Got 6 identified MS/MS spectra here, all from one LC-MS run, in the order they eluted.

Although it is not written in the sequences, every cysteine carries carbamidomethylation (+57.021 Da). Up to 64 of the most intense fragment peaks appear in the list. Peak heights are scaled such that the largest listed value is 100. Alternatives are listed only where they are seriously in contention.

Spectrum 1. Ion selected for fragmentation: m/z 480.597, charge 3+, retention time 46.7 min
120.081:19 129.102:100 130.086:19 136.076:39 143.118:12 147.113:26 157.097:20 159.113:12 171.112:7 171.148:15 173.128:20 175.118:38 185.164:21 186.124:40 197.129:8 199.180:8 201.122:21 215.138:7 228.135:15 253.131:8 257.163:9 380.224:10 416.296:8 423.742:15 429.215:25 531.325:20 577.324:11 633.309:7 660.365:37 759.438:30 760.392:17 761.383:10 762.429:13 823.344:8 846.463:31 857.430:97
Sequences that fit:
1. VGVAAGKPPLSCQR [0.90]
Elemental formula: C61H106N20O18S | Explained intensity: 57% | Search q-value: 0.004 | Neutral mass: 1438.769 Da
Marked peaks: a2 at 129.102; internal VA-CO at 143.118; b2 at 157.097; internal VA at 171.112; internal LS-CO at 173.128; y1 at 175.118; internal GK at 186.124; internal LS at 201.122; internal GVA at 228.135; internal AGK at 257.163; b5-H2O at 380.224; y7^2+ at 429.215; b9-H2O at 759.438; y6 at 760.392; y7 at 857.430

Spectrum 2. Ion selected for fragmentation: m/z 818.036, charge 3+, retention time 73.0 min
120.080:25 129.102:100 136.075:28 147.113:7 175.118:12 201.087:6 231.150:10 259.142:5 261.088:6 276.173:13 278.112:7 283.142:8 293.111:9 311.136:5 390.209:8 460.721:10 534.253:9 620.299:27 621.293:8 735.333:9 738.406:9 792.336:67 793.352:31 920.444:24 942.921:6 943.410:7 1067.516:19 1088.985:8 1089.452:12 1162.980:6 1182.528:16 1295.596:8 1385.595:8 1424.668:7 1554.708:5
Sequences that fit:
1. KFYEAEMEELDFKGDTEQSR [0.99]
Elemental formula: C106H158N26O39S | Explained intensity: 59% | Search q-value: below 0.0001 | Neutral mass: 2451.086 Da
Marked peaks: F immonium at 120.080; Y immonium at 136.075; y1 at 175.118; internal EA at 201.087; b2-NH3 at 259.142; b2 at 276.173; internal YE at 293.111; y3 at 390.209; y8^2+ at 460.721; y9^2+ at 534.253; y5 at 620.299; b5-H2O at 621.293; y6 at 735.333; y7 at 792.336; y8 at 920.444; y16^2+ at 942.921; y9 at 1067.516; y18^2+ at 1088.985; y10 at 1182.528; b11 at 1385.595; y12 at 1424.668

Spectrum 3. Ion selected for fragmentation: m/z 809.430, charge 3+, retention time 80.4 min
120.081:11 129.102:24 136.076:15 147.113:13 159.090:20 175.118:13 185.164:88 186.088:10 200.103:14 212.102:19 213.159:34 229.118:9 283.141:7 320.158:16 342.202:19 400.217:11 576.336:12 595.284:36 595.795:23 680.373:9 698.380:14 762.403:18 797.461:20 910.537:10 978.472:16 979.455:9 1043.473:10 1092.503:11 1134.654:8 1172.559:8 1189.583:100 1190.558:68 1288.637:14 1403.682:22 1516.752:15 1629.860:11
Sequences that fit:
1. LVGQGATAVLLDVPNSEGETEAKK [0.99]
Elemental formula: C104H176N28O38 | Explained intensity: 70% | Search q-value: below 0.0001 | Neutral mass: 2425.268 Da
Marked peaks: y1-H2O at 129.102; y1 at 147.113; a2 at 185.164; internal GQ at 186.088; internal PN at 212.102; b2 at 213.159; internal LD at 229.118; internal LLD at 342.202; y5 at 576.336; y11^2+ at 595.284; b8-H2O at 680.373; b8 at 698.380; y7 at 762.403; b9 at 797.461; b10 at 910.537; y9 at 978.472; y10 at 1092.503; y11-NH3 at 1172.559; y11 at 1189.583; y12 at 1288.637; y13 at 1403.682; y14 at 1516.752; y15 at 1629.860

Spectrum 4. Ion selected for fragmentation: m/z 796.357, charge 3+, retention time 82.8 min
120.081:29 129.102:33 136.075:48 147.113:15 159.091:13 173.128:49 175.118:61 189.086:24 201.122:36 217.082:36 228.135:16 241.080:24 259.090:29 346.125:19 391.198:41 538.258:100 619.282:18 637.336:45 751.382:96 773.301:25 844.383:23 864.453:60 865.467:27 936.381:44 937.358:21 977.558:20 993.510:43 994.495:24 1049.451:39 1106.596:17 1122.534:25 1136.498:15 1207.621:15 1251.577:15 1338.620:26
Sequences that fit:
1. TVM(+15.99)AHGCYLSEEELNVFSER [0.99]
Elemental formula: C101H155N27O36S2 | Explained intensity: 81% | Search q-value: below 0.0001 | Neutral mass: 2386.049 Da
Marked peaks: F immonium at 120.081; Y immonium at 136.075; a2 at 173.128; y1 at 175.118; internal SE-CO at 189.086; b2 at 201.122; internal SE at 217.082; internal LN at 228.135; internal EE-H2O at 241.080; internal EE at 259.090; internal SEE at 346.125; y3 at 391.198; y4 at 538.258; y5 at 637.336; y6 at 751.382; b7 at 773.301; y7 at 864.453; b8 at 936.381; y8 at 993.510; b9 at 1049.451; y9 at 1122.534; b10 at 1136.498; y10 at 1251.577; y11 at 1338.620

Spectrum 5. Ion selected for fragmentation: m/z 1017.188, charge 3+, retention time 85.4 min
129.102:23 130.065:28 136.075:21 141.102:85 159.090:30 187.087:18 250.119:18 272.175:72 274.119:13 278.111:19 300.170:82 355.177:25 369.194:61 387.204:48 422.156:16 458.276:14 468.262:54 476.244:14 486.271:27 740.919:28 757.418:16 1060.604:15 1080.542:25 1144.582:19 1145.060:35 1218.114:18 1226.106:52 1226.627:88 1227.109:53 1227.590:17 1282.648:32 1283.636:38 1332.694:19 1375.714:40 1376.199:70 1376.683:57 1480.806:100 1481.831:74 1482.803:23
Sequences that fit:
1. IWSVIYEENCFKPQTIQRPLASGQGK [0.90]
Elemental formula: C137H213N37O40S | Explained intensity: 51% | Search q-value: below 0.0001 | Neutral mass: 3048.542 Da
Marked peaks: y1-H2O at 129.102; Y immonium at 136.075; W immonium at 159.090; a2 at 272.175; internal WS at 274.119; b2 at 300.170; b3-H2O at 369.194; b3 at 387.204; internal YEE at 422.156; a4 at 458.276; b4-H2O at 468.262; y5 at 476.244; b4 at 486.271; y14^2+ at 740.919; y8 at 757.418; y20^2+ at 1144.582; y21^2+ at 1226.106; y22^2+ at 1282.648; y24^2+ at 1375.714; y14 at 1480.806

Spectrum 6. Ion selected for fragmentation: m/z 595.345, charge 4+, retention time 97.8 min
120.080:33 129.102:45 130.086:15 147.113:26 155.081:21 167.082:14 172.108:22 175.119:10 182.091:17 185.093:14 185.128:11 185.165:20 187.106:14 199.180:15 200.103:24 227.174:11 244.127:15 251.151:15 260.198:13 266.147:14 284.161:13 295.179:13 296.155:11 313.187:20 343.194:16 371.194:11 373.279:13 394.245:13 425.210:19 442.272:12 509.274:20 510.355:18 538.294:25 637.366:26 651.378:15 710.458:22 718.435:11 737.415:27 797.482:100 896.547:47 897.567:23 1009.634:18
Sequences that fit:
1. QAIVDKVPSVSSSALVSSLHLLK [0.90]
Elemental formula: C106H184N28O33 | Explained intensity: 74% | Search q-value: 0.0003 | Neutral mass: 2377.351 Da
Marked peaks: y1-H2O at 129.102; y1-NH3 at 130.086; y1 at 147.113; internal PS-H2O at 167.082; a2 at 172.108; b2-H2O at 182.091; internal PS at 185.093; internal AI at 185.128; internal SV at 187.106; internal LL-CO at 199.180; b2 at 200.103; internal LL at 227.174; internal DK at 244.127; internal LH at 251.151; y2 at 260.198; internal VPS-H2O at 266.147; internal VPS at 284.161; b3-H2O at 295.179; b3-NH3 at 296.155; b3 at 313.187; internal PSVS at 371.194; y3 at 373.279; b4-H2O at 394.245; b5-H2O at 509.274; b6-H2O at 637.366; y6 at 710.458; b7-NH3 at 737.415; y7 at 797.482; y8 at 896.547; y9 at 1009.634

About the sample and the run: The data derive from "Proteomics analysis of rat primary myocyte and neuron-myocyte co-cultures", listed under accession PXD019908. Source organism: Rattus norvegicus. Cleaved with trypsin. Acquired on Q Exactive.